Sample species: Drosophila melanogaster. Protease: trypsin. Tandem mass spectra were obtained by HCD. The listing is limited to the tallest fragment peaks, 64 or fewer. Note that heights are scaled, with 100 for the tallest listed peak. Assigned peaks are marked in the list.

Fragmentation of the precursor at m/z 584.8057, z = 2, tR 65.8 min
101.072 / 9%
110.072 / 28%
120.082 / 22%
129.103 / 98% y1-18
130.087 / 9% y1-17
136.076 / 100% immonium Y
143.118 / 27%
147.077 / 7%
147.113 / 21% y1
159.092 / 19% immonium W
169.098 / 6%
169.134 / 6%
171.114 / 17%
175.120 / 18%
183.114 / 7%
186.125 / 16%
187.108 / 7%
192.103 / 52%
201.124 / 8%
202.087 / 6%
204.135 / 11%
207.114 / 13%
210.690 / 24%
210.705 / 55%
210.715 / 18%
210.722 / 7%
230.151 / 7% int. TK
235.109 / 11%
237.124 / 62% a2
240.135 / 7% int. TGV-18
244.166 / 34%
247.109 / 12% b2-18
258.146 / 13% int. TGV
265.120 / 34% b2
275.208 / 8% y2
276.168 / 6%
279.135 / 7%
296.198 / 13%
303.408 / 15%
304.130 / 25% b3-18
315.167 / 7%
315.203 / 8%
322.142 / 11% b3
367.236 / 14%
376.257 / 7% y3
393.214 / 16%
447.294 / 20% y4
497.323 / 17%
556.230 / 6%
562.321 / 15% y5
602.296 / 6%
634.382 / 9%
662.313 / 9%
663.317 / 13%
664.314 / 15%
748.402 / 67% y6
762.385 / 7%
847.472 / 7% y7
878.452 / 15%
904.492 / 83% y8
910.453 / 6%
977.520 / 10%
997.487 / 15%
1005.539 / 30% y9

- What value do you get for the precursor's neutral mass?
  1167.597 Da = 2 × (m/z − 1.00728).

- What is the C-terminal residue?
  K, lysine.

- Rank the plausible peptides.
  YTGVWDATKK (confident)

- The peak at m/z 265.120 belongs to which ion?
  m/z 265.120 is labelled b2, which refers to the first 2 residues (YT), charge 1+.